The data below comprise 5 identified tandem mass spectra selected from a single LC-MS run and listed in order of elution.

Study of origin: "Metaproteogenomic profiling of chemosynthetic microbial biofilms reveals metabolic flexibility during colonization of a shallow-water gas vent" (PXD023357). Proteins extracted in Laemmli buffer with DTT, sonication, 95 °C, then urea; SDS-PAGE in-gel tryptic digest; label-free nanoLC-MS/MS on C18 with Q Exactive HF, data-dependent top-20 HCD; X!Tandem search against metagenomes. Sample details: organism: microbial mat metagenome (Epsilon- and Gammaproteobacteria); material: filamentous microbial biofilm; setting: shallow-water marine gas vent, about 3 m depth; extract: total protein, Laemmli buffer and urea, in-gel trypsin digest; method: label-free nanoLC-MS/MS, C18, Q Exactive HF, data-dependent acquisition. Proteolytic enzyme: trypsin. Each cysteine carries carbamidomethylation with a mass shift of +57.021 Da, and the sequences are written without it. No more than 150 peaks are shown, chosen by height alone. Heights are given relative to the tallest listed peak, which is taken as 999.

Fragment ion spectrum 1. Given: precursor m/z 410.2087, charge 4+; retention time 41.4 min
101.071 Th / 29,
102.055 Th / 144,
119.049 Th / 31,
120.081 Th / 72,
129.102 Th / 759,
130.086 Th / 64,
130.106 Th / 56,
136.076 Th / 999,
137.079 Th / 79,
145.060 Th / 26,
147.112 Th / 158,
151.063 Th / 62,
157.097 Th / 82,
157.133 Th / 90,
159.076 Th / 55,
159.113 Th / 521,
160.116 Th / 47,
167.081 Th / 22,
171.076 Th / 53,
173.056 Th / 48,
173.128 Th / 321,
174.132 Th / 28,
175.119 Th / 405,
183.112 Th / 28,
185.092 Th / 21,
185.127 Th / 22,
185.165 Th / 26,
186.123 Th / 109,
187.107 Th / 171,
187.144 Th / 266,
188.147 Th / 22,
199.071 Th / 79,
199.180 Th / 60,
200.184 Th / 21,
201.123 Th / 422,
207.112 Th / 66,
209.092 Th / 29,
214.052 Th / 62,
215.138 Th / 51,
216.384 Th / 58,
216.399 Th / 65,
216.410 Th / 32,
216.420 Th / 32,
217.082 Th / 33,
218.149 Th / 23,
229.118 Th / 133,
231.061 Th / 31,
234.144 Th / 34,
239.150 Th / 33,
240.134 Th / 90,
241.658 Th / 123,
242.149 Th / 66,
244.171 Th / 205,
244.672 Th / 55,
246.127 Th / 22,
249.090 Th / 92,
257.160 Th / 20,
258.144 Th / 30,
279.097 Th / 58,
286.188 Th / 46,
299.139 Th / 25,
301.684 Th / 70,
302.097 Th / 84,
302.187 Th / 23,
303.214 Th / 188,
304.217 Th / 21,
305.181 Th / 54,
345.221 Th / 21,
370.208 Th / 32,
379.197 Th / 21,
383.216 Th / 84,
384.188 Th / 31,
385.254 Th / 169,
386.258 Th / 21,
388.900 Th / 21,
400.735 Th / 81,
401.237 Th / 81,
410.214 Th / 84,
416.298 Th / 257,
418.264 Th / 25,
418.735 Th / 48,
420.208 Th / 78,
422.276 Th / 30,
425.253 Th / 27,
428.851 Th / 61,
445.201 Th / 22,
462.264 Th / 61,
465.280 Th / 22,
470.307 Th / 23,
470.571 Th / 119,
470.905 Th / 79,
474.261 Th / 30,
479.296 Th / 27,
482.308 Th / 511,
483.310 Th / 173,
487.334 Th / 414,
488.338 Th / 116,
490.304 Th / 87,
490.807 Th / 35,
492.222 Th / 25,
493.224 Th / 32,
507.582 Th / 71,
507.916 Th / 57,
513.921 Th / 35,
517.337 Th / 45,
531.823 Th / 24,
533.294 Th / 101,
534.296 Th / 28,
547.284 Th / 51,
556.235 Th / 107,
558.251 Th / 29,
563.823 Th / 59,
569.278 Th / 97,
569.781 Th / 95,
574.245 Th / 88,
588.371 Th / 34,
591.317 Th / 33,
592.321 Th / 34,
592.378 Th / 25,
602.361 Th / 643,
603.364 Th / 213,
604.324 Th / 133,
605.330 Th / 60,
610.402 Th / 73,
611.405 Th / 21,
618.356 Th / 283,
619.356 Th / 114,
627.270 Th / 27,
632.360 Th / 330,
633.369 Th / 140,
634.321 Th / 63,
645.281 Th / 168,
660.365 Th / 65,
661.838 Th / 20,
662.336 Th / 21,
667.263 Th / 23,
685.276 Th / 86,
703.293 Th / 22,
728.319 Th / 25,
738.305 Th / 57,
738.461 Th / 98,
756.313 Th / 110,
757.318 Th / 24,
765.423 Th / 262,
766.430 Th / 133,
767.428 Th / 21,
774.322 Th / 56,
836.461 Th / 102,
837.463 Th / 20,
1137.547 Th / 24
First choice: VESGKGDEAYDAIKR, 0.99
Chemical formula: C69H112N20O26
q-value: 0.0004
Order not shown by the fragments: V1-E2, G4-K5, G6-E8
Annotated peaks:
175.119 y1
303.214 y2
416.298 y3
487.334 y4
244.171 y4²⁺
602.361 y5
301.684 y5²⁺
765.423 y6
383.216 y6²⁺
836.461 y7
418.735 y7²⁺
1137.547 y10
569.278 y10²⁺
661.838 y12²⁺
470.571 y13³⁺
229.118 b2
286.188 y2-NH3
470.307 y4-NH3
201.123 a2
302.097 int(GDE)
102.055 imm. E
136.076 imm. Y
137.079 imm. Y M+1
244.672 y4²⁺ M+1
302.187 y5²⁺ M+1
304.217 y2 M+1
470.905 y13³⁺ M+1
488.338 y4 M+1
569.781 y10²⁺ M+1
603.364 y5 M+1
662.336 y12²⁺ M+1
766.430 y6 M+1
767.428 y6 M+2
837.463 y7 M+1
Likely interfering peptide: TM[Oxidation]LQQKPPIR/3 at m/z 409.90, with b2 249.090, y3 385.254, y4 482.308, y5 610.402, y6 738.461

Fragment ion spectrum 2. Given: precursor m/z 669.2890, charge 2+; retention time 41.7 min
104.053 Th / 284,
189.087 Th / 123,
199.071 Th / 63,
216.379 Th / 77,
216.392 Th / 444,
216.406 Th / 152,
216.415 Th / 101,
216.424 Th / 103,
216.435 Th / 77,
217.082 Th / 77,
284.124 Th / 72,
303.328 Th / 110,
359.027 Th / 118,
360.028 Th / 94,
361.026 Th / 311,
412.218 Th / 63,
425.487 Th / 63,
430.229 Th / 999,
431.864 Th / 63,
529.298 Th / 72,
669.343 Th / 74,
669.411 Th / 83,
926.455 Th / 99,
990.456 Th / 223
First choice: DTMGEM[Oxidation]QVPADK, 0.90
Chemical formula: C53H88N14O22S2
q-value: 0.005
Order not shown by the fragments: D1-T2, G4-Q7, P9-K12
Annotated peaks:
430.229 y4
529.298 y5
990.456 y9
217.082 b2
412.218 y4-H2O
926.455 y9-CH4SO
199.071 b2-H2O
189.087 a2
284.124 int(PAD)
104.053 imm. M

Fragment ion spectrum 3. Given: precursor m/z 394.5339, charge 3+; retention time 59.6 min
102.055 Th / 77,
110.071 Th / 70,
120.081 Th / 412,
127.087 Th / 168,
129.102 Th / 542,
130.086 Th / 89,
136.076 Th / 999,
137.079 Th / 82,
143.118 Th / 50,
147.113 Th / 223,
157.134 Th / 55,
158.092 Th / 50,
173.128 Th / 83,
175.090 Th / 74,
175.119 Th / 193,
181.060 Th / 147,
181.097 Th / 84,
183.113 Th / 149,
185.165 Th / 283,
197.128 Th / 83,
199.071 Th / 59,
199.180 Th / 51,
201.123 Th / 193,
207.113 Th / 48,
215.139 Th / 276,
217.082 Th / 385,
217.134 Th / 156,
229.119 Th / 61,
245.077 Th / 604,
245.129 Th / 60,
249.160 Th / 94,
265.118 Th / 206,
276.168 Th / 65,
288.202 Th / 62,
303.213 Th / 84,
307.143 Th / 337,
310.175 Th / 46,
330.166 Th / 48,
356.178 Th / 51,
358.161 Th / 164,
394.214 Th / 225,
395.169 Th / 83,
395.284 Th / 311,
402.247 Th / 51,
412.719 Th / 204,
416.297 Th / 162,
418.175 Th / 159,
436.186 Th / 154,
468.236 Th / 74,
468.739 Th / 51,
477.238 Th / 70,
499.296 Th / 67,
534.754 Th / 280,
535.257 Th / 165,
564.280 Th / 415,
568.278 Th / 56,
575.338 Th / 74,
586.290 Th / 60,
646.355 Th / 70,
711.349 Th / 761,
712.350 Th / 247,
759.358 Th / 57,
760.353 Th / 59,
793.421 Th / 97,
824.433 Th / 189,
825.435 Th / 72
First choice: LDEIFKECK, 0.99
Chemical formula: C52H84N12O17S
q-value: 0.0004
Order not shown by the fragments: none
Annotated peaks:
147.113 y1
307.143 y2
436.186 y3
564.280 y4
711.349 y5
356.178 y5²⁺
824.433 y6
412.719 y6²⁺
477.238 y7²⁺
534.754 y8²⁺
229.119 b2
358.161 b3
129.102 y1-H2O
130.086 y1-NH3
418.175 y3-H2O
468.236 y7-H2O²⁺
201.123 a2
330.166 a3
102.055 imm. E
120.081 imm. F
468.739 y7-H2O²⁺ M+1
535.257 y8²⁺ M+1
712.350 y5 M+1
825.435 y6 M+1

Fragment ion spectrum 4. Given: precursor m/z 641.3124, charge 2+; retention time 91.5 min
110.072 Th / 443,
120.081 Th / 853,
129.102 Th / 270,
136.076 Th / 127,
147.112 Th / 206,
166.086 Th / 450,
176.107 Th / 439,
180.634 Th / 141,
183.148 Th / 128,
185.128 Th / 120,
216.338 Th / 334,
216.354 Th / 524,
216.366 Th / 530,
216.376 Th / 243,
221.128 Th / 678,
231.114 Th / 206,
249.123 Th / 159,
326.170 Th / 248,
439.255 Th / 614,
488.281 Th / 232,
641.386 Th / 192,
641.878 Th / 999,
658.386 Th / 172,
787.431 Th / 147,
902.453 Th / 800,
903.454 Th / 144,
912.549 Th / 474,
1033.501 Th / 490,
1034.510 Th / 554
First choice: FTMDEGLGNAVK, 0.99
Chemical formula: C55H88N14O19S
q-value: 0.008
Order not shown by the fragments: F1-T2, G6-L7, G8-V11
Annotated peaks:
147.112 y1
488.281 y5
658.386 y7
787.431 y8
902.453 y9
1033.501 y10
249.123 b2
129.102 y1-H2O
231.114 b2-H2O
221.128 a2
120.081 imm. F
903.454 y9 M+1
1034.510 y10 M+1

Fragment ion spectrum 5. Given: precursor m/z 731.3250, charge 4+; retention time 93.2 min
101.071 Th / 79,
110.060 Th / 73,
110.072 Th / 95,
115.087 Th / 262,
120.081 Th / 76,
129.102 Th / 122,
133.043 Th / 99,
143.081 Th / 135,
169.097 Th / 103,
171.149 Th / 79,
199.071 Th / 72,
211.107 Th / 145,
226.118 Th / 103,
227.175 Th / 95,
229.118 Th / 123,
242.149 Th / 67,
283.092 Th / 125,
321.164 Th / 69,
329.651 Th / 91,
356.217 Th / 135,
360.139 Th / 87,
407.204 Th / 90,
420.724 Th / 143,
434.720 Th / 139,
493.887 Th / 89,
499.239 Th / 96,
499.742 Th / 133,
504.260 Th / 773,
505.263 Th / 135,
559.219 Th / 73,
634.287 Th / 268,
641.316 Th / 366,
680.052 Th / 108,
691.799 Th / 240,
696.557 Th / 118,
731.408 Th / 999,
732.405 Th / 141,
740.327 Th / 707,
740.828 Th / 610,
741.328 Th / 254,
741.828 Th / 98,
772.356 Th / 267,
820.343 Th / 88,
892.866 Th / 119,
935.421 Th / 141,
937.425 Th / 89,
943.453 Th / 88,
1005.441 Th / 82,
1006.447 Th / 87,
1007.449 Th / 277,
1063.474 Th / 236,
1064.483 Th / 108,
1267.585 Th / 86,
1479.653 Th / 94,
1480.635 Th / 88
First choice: AAPQM[Oxidation]REPIESGCPDGFQYMHPTMR, 0.90
Chemical formula: C123H188N36O39S4
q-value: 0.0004
Order not shown by the fragments: P3-G12, G16-F17, T23-R25
Annotated peaks:
407.204 y3
504.260 y4
641.316 y5
321.164 y5²⁺
772.356 y6
935.421 y7
1063.474 y8
1267.585 y10
634.287 y10²⁺
691.799 y11²⁺
1479.653 y12
740.327 y12²⁺
493.887 y12³⁺
820.343 y13²⁺
143.081 b2
115.087 a2
169.097 int(AP)
226.118 int(PQ)
101.071 imm. Q
110.072 imm. H
120.081 imm. F
133.043 imm. C(cam)
505.263 y4 M+1
740.828 y12²⁺ M+1
741.328 y12²⁺ M+2
741.828 y12²⁺ M+3
1064.483 y8 M+1